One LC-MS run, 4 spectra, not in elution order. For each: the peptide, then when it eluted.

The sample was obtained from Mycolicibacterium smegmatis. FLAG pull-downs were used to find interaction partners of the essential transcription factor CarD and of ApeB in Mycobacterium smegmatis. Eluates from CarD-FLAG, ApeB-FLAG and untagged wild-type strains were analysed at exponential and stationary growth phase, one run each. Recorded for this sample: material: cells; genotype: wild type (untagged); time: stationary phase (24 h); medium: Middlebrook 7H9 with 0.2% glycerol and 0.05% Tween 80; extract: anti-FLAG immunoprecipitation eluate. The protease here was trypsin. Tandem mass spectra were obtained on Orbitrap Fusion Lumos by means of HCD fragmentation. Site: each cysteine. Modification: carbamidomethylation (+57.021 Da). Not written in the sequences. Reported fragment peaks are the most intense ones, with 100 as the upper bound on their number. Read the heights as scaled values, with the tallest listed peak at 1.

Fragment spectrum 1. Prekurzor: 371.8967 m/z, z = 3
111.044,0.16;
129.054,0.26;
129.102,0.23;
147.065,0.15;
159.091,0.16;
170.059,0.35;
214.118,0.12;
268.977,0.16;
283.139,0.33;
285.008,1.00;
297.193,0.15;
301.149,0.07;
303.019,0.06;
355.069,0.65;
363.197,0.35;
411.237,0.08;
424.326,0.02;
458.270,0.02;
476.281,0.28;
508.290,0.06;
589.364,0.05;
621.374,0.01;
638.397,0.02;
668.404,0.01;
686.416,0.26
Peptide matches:
* WLKPILSTR, probability 99%
Annotated peaks:
- 159.09: W immonium
- 363.20: y3
- 411.24: b3-NH3
- 458.27: y4-H2O
- 476.28: y4
- 508.29: b4-NH3
- 589.36: y5
- 621.37: b5-NH3
- 638.40: b5
- 668.40: y6-H2O
- 686.42: y6
Elution time: 31.9 minutes

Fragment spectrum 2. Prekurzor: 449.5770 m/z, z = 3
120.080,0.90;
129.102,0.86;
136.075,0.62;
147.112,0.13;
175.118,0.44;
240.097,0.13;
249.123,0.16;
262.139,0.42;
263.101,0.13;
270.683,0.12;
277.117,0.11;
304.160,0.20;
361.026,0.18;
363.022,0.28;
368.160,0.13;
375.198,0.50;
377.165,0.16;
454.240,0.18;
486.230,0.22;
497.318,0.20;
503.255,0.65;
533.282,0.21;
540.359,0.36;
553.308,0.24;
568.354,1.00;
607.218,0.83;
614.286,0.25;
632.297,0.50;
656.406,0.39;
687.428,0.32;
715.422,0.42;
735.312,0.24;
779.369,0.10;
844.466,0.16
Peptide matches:
* GRILGAFEQAER, probability 99%
Annotated peaks:
- 120.08: F immonium
- 175.12: y1
- 249.12: internal FE-CO
- 277.12: internal FE
- 304.16: y2
- 375.20: y3
- 486.23: y4-NH3
- 497.32: b5
- 503.26: y4
- 540.36: a6
- 568.35: b6
- 614.29: y5-H2O
- 632.30: y5
- 687.43: a7
- 715.42: b7
- 779.37: y6
- 844.47: b8
Elution time: 29.0 minutes

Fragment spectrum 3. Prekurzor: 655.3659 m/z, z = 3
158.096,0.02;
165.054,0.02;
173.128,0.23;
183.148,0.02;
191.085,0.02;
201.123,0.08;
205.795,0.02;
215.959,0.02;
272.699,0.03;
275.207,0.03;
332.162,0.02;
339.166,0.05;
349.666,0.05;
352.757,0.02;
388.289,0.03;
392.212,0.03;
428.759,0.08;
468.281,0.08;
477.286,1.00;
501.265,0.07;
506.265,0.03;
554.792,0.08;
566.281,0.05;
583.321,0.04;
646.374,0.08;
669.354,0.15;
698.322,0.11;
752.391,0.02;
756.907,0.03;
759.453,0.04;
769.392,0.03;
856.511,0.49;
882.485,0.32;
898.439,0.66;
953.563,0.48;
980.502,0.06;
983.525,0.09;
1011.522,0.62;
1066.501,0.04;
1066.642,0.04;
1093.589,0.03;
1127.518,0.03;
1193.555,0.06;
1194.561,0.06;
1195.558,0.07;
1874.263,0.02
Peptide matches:
* SLPREWELPPIEELKK, probability 99%
Annotated peaks:
- 173.13: a2
- 201.12: b2
- 275.21: y2
- 388.29: y3
- 428.76: y7++
- 468.28: y8-H2O++
- 477.29: y8++
- 506.27: b8++
- 554.79: b9++
- 566.28: internal PPIEE
- 583.32: b5
- 646.37: y5
- 698.32: internal PREWE
- 759.45: y6
- 769.39: b6
- 856.51: y7
- 882.49: y14++
- 898.44: b7
- 953.56: y8
- 983.53: a8
- 1011.52: b8
- 1066.64: y9
Elution time: 44.7 minutes

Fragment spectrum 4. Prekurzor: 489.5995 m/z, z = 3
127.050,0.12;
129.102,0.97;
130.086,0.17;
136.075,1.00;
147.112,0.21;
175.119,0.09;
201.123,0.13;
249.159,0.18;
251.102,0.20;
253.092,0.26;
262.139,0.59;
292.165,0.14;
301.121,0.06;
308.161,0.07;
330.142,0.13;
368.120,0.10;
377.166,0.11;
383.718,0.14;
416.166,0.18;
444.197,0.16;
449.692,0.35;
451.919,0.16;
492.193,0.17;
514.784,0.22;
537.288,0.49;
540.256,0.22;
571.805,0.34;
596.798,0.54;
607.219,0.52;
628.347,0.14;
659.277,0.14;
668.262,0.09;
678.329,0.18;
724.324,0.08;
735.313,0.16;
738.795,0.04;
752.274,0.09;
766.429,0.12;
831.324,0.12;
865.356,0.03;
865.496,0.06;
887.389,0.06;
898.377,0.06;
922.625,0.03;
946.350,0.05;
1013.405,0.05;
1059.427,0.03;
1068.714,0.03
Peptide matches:
* NPLNYVTKPQHR, probability 99%
Annotated peaks:
- 136.08: Y immonium
- 175.12: y1
- 308.16: b3-NH3
- 383.72: y6++
- 514.78: y8++
- 537.29: y4
- 571.81: y9++
- 628.35: y10++
- 766.43: y6
- 865.50: y7
Elution time: 16.6 minutes